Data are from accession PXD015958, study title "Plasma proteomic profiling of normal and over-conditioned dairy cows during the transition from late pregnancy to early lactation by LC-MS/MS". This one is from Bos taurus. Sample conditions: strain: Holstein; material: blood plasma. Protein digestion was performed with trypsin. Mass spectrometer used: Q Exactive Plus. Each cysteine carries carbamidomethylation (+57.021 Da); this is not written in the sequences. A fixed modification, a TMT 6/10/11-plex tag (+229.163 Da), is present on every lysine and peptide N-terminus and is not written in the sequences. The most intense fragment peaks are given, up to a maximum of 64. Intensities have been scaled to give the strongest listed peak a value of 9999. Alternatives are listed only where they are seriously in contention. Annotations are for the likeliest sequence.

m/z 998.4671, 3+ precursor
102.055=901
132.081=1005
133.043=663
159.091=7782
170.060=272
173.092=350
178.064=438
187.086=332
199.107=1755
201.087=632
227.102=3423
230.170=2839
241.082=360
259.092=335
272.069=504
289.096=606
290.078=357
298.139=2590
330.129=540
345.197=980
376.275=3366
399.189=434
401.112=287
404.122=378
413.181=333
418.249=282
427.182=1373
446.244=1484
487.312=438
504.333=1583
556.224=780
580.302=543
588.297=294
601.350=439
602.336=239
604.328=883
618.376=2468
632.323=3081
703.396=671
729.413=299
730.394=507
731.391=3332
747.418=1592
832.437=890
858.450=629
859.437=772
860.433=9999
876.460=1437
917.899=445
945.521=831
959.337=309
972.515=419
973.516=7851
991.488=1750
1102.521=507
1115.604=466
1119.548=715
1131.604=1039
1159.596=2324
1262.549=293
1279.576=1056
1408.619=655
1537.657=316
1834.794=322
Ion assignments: imm E at 102.06 | imm C(cam) at 133.04 | imm W at 159.09 | internal-EA-CO at 173.09 | internal-PE-CO at 199.11 | internal-EA at 201.09 | internal-PE at 227.10 | intact tag at 230.17 | internal-EE-H2O at 241.08 | internal-EE at 259.09 | internal-EC-H2O at 272.07 | internal-CQ at 289.10 | internal-EC at 290.08 | internal-PEA at 298.14 | internal-EAE at 330.13 | b1 at 345.20 | y1 at 376.28 | internal-CQD at 404.12 | internal-WPE at 413.18 | a2 at 418.25 | internal-PEAE at 427.18 | b2 at 446.24 | y2-NH3 at 487.31 | y2 at 504.33 | internal-PEAEE at 556.22 | y3-NH3 at 601.35 | a3 at 604.33 | y3 at 618.38 | b3 at 632.32 | a4 at 703.40 | y4-H2O at 729.41 | y4-NH3 at 730.39 | b4 at 731.39 | y4 at 747.42 | a5 at 832.44 | y5-H2O at 858.45 | y5-NH3 at 859.44 | b5 at 860.43 | y5 at 876.46 | y13^2 at 917.90 | a6 at 945.52 | b6 at 973.52 | y6 at 991.49 | y7-NH3 at 1102.52 | y7 at 1119.55 | a7 at 1131.60 | b7 at 1159.60 | y8-NH3 at 1262.55 | y8 at 1279.58 | y9 at 1408.62 | y10 at 1537.66 | y13 at 1834.79
Assignment: DTWVELWPEAEECQDEENQK
Estimated confidence: near certain, 99%
Elemental formula: C124[13C]8H195N29[15N]2O46S
Mass error: -0.3 ppm
Matched intensity: 94%
Bond coverage: 17 of 19
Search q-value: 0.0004
Protein: Complement C3 (C3, Q2UVX4)
Species: Bos taurus
Stretches of unproven order: P8-A10